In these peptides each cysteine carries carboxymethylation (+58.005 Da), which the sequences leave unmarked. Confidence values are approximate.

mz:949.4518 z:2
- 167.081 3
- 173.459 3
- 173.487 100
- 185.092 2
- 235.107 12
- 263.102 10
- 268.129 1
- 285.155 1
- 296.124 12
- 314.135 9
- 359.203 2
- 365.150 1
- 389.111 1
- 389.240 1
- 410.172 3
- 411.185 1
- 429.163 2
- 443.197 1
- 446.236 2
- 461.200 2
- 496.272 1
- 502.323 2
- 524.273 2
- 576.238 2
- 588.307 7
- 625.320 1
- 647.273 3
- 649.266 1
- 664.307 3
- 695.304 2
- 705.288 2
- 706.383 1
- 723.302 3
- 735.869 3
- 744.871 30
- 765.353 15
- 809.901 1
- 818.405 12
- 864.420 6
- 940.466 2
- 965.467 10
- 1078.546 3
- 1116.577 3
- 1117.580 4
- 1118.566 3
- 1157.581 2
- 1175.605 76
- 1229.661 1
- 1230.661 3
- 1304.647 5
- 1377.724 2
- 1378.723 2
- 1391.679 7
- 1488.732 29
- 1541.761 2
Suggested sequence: DFFPSEPLTVTW[Dioxidation]SPSR - 0.90
Modified residues: dioxidation on W12; Formula: C87H124N20O28; Theoretical neutral mass: 1896.8894 Da; Explained intensity: 66%; Bonds covered: 12 of 15; Precursor neutral mass: 1896.889 Da; Order not fixed by the main ion series: D1-F2, P14-R16
Fragment assignments:
y10 1175.605
y13++ 744.871
y13 1488.732
y6 765.353
a2 235.107
int. PSE-H2O 296.124
y14++ 818.405
y8 965.467
b2 263.102
int. PSE 314.135
y10++ 588.307
y12 1391.679
y7 864.420
y11 1304.647
b3 410.172
y9 1078.546
y13-H2O++ 735.869
y5-NH3 647.273
y5 664.307
b6 723.302
int. PS-H2O 167.081
y4 446.236
y3 359.203
int. PS 185.092
b6-H2O 705.288
int. PSEPL 524.273
a6 695.304
int. FPSE 461.200
b5-H2O 576.238
int. PSEPLT 625.320
int. PSEP 411.185

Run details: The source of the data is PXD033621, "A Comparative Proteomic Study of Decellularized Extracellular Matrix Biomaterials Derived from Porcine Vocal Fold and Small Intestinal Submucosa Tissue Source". The sample under study is from Sus scrofa. Conditions of this sample: material: small intestinal submucosa; treatment: decellularized (commercial). Proteins were cut into peptides with trypsin. Spectra from Orbitrap Fusion.